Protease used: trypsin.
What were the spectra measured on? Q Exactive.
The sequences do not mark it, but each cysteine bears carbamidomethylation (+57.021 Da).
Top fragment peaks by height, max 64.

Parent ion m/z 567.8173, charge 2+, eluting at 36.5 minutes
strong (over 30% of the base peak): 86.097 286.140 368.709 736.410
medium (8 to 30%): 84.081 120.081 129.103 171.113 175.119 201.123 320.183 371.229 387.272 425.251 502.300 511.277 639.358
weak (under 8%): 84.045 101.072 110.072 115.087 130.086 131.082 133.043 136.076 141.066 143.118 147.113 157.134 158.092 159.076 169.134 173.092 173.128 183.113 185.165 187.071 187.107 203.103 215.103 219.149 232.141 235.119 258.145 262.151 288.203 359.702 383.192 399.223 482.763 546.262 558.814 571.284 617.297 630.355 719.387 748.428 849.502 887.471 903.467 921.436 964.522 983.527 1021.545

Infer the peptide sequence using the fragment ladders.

Neutral mass 1133.620 Da (precursor m/z 567.8173, 2+).

Reading the y ions from the C-terminus, with water plus a proton (19.018) as the start:
y1 175.119: +156.101 = R
y2 288.203: +113.084 = L/I
y3 387.272: +99.069 = V
y4 502.300: +115.028 = D
y5 639.358: +137.058 = H
y6 736.410: +97.052 = P
y7 849.502: +113.092 = L/I
y8 964.522: +115.020 = D
y9 1021.545: +57.023 = G
Last y ion to whole peptide (MH+): 113.08 = L/I

b series, reading in from the N-terminus, initial value a proton (1.007):
b2 171.113: +170.106 = perhaps A + V, or G + L/I (order unknown)
b3 286.140: +115.027 = D
b4 399.223: +113.083 = L/I

The assignment is LGDLPHDVLR, and calculation gives its mass as 1133.619 Da. Caveat: nothing in these steps tells L from I.

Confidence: confident
Assigned peaks:
175.119  y1
288.203  y2
387.272  y3
502.300  y4
639.358  y5
320.183  y5 2+
736.410  y6
368.709  y6 2+
849.502  y7
425.251  y7 2+
964.522  y8
482.763  y8 2+
1021.545  y9
511.277  y9 2+
171.113  b2
286.140  b3
399.223  b4
158.092  y1-NH3
719.387  y6-NH3
359.702  y6-H2O 2+
143.118  a2
258.145  a3
371.229  a4
558.814  prec-H2O 2+
187.107  int. DV-CO
215.103  int. DV
235.119  int. PH
383.192  int. GDLP
86.097  imm(L/I)
110.072  imm(H)